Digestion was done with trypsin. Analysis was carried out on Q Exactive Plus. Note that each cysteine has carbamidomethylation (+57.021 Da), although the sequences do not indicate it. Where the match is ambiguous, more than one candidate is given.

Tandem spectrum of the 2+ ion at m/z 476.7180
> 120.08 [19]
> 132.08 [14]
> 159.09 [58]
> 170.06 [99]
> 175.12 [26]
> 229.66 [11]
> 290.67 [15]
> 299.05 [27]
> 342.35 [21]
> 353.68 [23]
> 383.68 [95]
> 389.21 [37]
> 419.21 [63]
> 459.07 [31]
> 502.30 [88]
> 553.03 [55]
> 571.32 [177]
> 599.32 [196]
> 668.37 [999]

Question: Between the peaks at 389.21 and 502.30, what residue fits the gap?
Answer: The two peaks differ by 113.09; this matches leucine or isoleucine (L/I), residue mass 113.08.

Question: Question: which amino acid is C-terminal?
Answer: Residue: arginine (R).

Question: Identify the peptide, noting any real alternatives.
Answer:
1) WPS[Phospho]LVDR	almost certain, 99%

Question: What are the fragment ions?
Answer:
immonium W: 159.09
y(1): 175.12
y(6)^2: 383.68
y(3): 389.21
y(4): 502.30
y(5)-H3PO4: 571.32
y(6)-H3PO4: 668.37